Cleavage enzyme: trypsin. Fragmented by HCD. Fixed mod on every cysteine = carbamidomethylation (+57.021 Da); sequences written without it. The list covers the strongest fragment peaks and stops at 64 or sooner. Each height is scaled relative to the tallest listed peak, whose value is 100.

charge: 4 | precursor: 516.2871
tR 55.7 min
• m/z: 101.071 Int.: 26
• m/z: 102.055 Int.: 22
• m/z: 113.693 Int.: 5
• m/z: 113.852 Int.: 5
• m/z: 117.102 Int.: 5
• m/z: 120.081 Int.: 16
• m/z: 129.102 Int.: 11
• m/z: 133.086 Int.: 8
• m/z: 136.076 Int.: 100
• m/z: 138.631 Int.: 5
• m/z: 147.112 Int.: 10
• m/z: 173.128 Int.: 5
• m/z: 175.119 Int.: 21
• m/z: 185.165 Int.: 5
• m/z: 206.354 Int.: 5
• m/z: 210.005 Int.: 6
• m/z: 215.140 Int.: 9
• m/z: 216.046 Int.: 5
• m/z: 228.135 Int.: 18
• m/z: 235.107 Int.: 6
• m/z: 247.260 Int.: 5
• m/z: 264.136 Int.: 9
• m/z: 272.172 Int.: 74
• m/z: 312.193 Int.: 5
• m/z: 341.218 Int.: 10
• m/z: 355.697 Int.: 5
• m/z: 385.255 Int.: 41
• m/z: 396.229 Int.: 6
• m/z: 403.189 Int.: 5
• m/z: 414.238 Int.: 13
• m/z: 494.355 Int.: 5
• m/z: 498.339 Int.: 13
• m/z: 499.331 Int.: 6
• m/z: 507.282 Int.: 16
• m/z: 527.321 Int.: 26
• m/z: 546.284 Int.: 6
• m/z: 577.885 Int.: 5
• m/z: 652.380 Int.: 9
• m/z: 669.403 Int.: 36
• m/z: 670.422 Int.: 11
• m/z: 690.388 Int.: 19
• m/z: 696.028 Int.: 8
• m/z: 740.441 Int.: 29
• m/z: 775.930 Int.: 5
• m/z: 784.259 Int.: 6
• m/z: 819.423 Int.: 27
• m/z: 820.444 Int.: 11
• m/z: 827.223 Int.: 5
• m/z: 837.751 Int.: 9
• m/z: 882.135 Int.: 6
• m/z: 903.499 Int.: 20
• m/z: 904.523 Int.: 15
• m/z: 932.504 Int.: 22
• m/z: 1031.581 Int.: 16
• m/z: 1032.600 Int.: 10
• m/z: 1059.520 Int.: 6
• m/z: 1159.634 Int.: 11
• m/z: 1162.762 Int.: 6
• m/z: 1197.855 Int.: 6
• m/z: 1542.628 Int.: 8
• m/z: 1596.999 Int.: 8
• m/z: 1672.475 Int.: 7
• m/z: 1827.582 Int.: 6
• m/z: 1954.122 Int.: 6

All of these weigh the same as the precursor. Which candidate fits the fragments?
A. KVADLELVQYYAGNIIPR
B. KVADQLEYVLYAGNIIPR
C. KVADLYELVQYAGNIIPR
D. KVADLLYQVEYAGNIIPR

C. b and y ions matched in the spectrum: 10 for A, 9 for B, 14 for C and 10 for D.

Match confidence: 99%
Ions assigned: imm. Q (101.071); imm. E (102.055); imm. Y (136.076); y1 (175.119); internal-VQ (228.135); internal-YA (235.107); y2 (272.172); internal-LVQ (341.218); y3 (385.255); b4-H2O (396.229); b4 (414.238); y4 (498.339); b9-H2O^2 (507.282); b5 (527.321); y6-NH3 (652.380); y6 (669.403); b6 (690.388); y7 (740.441); b7 (819.423); y8 (903.499); b8 (932.504); b9 (1031.581); b10 (1159.634)